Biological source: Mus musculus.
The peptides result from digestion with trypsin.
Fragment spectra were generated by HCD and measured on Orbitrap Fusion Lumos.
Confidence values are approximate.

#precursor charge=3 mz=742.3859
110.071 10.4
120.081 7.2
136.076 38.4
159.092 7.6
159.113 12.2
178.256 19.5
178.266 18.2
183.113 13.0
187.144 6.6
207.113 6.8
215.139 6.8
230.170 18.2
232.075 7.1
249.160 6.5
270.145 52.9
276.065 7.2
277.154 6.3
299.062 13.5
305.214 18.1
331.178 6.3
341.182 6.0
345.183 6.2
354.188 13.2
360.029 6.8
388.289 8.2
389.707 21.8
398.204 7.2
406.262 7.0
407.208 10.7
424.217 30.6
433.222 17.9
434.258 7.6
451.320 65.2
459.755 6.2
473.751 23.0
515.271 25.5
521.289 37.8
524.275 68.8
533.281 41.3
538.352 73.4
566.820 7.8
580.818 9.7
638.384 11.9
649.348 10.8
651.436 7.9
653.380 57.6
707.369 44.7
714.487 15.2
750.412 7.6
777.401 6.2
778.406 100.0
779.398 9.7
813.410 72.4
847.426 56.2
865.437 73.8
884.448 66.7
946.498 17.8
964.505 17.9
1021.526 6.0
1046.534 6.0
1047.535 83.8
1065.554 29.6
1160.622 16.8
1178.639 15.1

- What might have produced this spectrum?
  #1 [+304.2071]-TDWASVTLYAC[+57.0215]DSK[+304.2071] (99%)

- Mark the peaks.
  imm(Y) at 136.08, imm(W) at 159.09, internal TL-CO at 187.14, internal TL at 215.14, internal AC[+57.0215] at 232.08, internal LY-CO at 249.16, internal C[+57.0215]D at 276.07, internal LY at 277.15, cleaved tag at 305.21, y4-H2O^2+ at 398.20, b1 at 406.26, y4^2+ at 407.21, y1 at 451.32, b2 at 521.29, y2 at 538.35, y3 at 653.38, b3 at 707.37, a4 at 750.41, b4 at 778.41, y4 at 813.41, b5-H2O at 847.43, b5 at 865.44, y5 at 884.45, b6-H2O at 946.50, b6 at 964.51, b7-H2O at 1047.54, b7 at 1065.55, b8-H2O at 1160.62, b8 at 1178.64

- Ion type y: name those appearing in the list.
  y1, y2, y3, y4 and y5.